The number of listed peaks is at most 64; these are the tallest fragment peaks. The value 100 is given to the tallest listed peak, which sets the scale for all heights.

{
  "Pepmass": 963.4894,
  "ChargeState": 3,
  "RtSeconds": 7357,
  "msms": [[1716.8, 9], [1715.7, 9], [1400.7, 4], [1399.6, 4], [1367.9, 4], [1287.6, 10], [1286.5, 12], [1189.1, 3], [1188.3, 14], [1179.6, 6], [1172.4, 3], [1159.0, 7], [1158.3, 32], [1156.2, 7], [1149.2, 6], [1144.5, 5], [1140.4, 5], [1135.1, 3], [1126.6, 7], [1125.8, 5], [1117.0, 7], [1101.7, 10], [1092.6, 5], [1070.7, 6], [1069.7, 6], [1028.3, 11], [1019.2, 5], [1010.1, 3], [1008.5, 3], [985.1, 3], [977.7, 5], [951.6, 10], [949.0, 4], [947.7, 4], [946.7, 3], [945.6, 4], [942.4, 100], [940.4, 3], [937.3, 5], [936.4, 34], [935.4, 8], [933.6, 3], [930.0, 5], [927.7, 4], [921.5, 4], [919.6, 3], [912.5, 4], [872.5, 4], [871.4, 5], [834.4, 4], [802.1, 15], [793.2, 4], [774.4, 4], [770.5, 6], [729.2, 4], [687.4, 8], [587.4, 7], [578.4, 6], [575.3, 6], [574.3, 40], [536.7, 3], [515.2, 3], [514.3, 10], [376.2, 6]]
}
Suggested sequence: (+229.16)-NGLPYFSYDLGSGDTHTM(+15.99)IPTK(+229.16) - 99%
Elemental formula: C124[13C]8H200N28[15N]2O40S | Mass error: -0.1 ppm | Matched intensity: 42% | Backbone bonds with an ion: 12 of 21 | Neutral mass: 2887.446 Da | Order taken from the database: N1-L3, P4-Y5, Y8-D9, G11-D14, T15-H16, P20-T21
Peak identities: {"y1": 376.2, "b3": 514.3, "b3 13C": 515.2, "y3": 574.3, "y3 13C": 575.3, "y8^2+": 587.4, "y4": 687.4, "b5": 774.4, "y13^2+": 802.1, "y5": 834.4, "b6": 921.5, "y6": 935.4, "b7": 1008.5, "b17^2+": 1028.3, "b18^2+": 1101.7, "b19^2+": 1158.3, "y19^2+": 1188.3, "b9": 1286.5, "b9 13C": 1287.6, "b10": 1399.6, "b10 13C": 1400.7, "b14": 1715.7, "b14 13C": 1716.8}

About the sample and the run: Sample origin: Homo sapiens. Digest: trypsin. Fragmentation: CID; instrument: Orbitrap Fusion. Fragments were measured at unit resolution, so match them within 0.5 m/z.